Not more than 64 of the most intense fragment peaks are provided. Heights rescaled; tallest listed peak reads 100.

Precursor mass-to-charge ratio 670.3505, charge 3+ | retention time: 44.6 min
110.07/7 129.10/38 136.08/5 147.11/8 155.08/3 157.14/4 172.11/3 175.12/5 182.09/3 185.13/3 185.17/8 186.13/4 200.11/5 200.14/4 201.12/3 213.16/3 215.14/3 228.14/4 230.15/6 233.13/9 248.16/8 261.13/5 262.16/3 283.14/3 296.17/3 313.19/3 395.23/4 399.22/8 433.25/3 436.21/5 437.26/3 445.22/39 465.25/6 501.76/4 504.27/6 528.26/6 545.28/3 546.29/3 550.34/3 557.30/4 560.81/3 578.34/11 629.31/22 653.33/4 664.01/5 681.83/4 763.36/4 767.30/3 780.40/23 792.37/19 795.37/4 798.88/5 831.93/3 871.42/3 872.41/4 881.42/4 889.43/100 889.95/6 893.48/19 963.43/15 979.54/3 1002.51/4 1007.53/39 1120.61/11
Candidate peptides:
* IVDHISDINLPYTEHSR - firm
Mass error: +14.1 ppm
Intensity explained: 69%
Bonds covered: 13 of 16
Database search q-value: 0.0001
Organism: Carnobacterium maltaromaticum
Precursor neutral mass: 2008.030 Da
Stretches of unproven order: I1-V2, D3-H4, S6-D7
Ions assigned: 889.43 y7 | 445.22 y7++ | 1007.53 b9 | 780.40 b7 | 629.31 y5 | 893.48 b8 | 792.37 y6 | 1120.61 b10 | 578.34 b5 | 233.13 b4++ | 185.17 a2 | 399.22 y3 | 110.07 Imm-H | 528.26 y4 | 889.95 y15-H2O++ | 504.27 b9++ | 436.21 y7-H2O++ | 136.08 Imm-Y | 261.13 int PY | 175.12 y1 | 228.14 int IN | 1002.51 y8 | 872.41 y7-NH3 | 200.14 int IN-CO | 501.76 y8++ | 550.34 a5 | 213.16 b2 | 262.16 y2 | 201.12 int IS | 871.42 y7-H2O | 979.54 a9 | 560.81 b10++

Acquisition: Sample details: material: bacterial cells; medium: meat simulation medium; time: exponential growth phase. Digested with trypsin. Spectra were recorded on Q Exactive HF-X using HCD fragmentation.